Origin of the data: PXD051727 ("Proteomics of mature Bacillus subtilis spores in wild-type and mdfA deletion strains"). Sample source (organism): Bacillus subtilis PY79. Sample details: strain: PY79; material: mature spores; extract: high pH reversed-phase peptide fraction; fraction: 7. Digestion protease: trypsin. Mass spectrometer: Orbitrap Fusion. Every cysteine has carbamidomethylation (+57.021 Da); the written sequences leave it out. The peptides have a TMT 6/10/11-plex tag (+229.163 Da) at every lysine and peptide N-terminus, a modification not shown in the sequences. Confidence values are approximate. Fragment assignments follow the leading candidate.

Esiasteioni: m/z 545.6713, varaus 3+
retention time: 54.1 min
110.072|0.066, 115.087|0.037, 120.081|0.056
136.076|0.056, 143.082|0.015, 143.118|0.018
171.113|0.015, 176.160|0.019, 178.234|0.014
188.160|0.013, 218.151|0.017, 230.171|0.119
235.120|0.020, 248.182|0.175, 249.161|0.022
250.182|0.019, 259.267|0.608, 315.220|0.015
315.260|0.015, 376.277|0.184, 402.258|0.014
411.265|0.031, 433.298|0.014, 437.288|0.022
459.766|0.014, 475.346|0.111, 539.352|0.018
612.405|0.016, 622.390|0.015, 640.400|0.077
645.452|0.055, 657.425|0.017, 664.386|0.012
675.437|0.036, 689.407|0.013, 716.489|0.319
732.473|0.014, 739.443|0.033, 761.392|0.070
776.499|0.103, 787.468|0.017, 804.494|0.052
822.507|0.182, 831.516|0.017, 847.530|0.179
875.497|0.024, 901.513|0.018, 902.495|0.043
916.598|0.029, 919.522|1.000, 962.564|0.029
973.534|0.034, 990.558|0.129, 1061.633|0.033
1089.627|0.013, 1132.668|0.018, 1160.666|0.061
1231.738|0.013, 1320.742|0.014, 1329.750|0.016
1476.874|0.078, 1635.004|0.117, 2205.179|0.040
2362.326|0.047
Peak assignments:
b6: 919.52
y5: 716.49
y1: 376.28
b7: 990.56
intact tag: 230.17
prec: 1635.00
y2: 475.35
a5: 776.50
b4-NH3: 640.40
b9: 1160.67
imm. F: 120.08
y4: 645.45
b5: 804.49
b6-NH3: 902.50
b7-NH3: 973.53
a8: 1061.63
a7: 962.56
b2(2+): 250.18
AV-CO internal: 143.12
b6-H2O: 901.51
a9: 1132.67
b3-NH3: 539.35
b4: 657.43
y6: 831.52
b5-NH3: 787.47
a1: 315.26
AV internal: 171.11
b8: 1089.63
Peptide candidates:
1) LRGTFN(+0.98)AVAVK (99%)
Modifications: deamidation on N6
Calculated mass: 1633.9921 Da
Mass error: -0.0 ppm
Matched intensity: 57%
Bonds covered: 8 of 10
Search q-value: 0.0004
Protein match: Chaperonin GroEL (groEL, P28598)
Residues: 265-275
Protein's organism: Bacillus subtilis
Observed mass: 1633.992 Da
Residues the ladder does not order: L1-R2, G3-T4